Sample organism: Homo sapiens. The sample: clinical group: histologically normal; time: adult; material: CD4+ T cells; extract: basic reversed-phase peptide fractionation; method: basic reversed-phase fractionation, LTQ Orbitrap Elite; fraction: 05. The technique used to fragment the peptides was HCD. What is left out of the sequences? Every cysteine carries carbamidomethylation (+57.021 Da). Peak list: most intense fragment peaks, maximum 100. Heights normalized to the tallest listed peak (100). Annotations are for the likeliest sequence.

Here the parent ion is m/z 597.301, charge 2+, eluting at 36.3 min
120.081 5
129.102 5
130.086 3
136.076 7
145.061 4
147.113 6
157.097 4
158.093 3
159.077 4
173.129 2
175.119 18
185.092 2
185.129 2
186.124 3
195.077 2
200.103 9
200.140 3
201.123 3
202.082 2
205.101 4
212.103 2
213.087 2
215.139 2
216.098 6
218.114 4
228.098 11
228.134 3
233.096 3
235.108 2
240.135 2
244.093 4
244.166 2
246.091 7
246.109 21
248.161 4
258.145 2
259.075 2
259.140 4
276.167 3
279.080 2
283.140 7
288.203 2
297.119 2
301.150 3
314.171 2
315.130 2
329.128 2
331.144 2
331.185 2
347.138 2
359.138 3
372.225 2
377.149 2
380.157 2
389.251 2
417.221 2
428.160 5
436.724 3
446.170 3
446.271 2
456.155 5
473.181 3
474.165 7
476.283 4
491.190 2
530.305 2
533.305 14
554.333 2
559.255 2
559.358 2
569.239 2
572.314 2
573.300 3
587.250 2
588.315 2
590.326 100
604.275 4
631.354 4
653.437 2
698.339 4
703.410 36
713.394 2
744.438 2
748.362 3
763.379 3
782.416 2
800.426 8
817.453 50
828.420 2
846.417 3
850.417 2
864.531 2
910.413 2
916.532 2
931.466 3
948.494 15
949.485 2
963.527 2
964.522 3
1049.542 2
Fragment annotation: {"175.12": "y1", "276.17": "y2", "389.25": "y3", "476.28": "y4", "533.31": "y5", "590.33": "y6", "703.41": "y7", "817.45": "y8", "948.49": "y9", "1049.54": "y10", "145.06": "b2", "246.11": "b3", "377.15": "b4", "491.19": "b5", "604.28": "b6", "158.09": "y1-NH3", "259.14": "y2-NH3", "372.23": "y3-NH3", "572.31": "y6-H2O", "573.30": "y6-NH3", "800.43": "y8-NH3", "931.47": "y9-NH3", "228.10": "b3-H2O", "359.14": "b4-H2O", "473.18": "b5-H2O", "474.17": "b5-NH3", "587.25": "b6-NH3", "218.11": "a3", "159.08": "int GT", "173.13": "int SL-CO", "200.14": "int NL-CO", "201.12": "int SL", "202.08": "int GGS", "205.10": "int TM-CO", "215.14": "int LT", "228.13": "int NL", "233.10": "int TM", "240.14": "int GSL-H2O", "246.09": "int MN", "258.15": "int GSL", "329.13": "int TMN-H2O", "347.14": "int TMN"}
ID: SGTMNLGGSLTR
Confidence: 99%
Competing matches: none in contention
Share of listed intensity explained: 69%; Backbone bonds with an ion: 10 of 11; Protein match: F-actin-capping protein subunit beta (CAPZB, P47756); Position in protein: 184-195; Species: Homo sapiens; Precursor neutral mass: 1192.587 Da